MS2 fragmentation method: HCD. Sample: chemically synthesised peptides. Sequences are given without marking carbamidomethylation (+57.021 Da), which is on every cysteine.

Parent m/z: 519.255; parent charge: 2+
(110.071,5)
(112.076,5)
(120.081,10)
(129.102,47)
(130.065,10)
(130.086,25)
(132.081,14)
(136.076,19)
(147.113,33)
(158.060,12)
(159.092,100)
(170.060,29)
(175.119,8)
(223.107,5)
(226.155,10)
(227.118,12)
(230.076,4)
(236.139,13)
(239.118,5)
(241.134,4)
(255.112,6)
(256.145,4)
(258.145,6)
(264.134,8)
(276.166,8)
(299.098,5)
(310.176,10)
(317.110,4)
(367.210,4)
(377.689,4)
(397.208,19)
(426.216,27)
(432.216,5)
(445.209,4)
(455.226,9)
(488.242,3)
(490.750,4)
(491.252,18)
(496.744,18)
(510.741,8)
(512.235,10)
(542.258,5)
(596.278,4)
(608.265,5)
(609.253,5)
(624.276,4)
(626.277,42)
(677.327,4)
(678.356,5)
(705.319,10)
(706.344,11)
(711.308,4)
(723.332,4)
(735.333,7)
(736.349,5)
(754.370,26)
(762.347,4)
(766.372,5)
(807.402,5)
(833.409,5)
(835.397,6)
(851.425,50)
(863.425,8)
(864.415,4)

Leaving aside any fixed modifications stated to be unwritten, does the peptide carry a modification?
No, none to report.

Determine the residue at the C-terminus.
Lysine, i.e. K.

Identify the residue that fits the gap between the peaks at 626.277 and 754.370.
The step is 128.093; lysine (K) has residue mass 128.095 and matches it.

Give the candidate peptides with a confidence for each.
WPKNDSYK
ID confidence: confident, 99%

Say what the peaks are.
129.102 → y1-H2O
130.086 → y1-NH3
136.076 → Y immonium
147.113 → y1
159.092 → W immonium
226.155 → PK internal
230.076 → ND internal
256.145 → a2
299.098 → NDS-H2O internal
310.176 → y2
317.110 → NDS internal
377.689 → y6^2
397.208 → y3
426.216 → y7^2
455.226 → PKND internal
510.741 → prec-NH3^2
512.235 → y4
542.258 → PKNDS internal
608.265 → y5-H2O
609.253 → y5-NH3
624.276 → b5-NH3
626.277 → y5
705.319 → PKNDSY internal
711.308 → b6-NH3
754.370 → y6
833.409 → y7-H2O
851.425 → y7